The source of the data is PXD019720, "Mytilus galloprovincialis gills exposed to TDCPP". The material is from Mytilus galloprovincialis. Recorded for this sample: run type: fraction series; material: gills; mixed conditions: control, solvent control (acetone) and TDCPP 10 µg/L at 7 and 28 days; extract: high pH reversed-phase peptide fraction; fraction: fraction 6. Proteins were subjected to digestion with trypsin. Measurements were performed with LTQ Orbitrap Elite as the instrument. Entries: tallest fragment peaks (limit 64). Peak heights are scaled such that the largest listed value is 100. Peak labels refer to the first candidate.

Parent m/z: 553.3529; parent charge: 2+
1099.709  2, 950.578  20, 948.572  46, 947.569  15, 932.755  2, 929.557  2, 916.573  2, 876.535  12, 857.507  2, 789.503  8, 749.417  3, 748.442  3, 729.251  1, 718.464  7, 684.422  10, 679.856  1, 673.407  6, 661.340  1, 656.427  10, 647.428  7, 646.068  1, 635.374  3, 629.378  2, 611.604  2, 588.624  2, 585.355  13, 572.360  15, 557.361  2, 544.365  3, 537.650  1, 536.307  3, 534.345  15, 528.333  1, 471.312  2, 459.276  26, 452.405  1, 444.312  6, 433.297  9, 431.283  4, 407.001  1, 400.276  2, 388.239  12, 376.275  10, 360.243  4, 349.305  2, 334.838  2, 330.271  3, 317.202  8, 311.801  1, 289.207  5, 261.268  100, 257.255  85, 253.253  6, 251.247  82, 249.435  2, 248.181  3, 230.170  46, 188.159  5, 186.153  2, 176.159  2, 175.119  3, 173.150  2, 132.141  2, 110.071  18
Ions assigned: 230.17 -> intact tag; 459.28 -> b3; 534.35 -> y3; 572.36 -> b4; 388.24 -> b2; 376.28 -> y1; 433.30 -> y2; 317.20 -> b1; 789.50 -> y6; 718.46 -> y5; 647.43 -> y4; 673.41 -> b5; 289.21 -> a1; 431.28 -> a3; 360.24 -> a2; 544.37 -> a4
Leading candidate: (tmt)-SAAITGK(tmt)
Confidence: 0.99
Monoisotopic mass: 1104.6909 Da; Share of listed intensity explained: 27%; Protein: protein kinase C (MGAL_10B016735, A0A8B6GV44); Protein positions: 322-328; Stretches of unproven order: none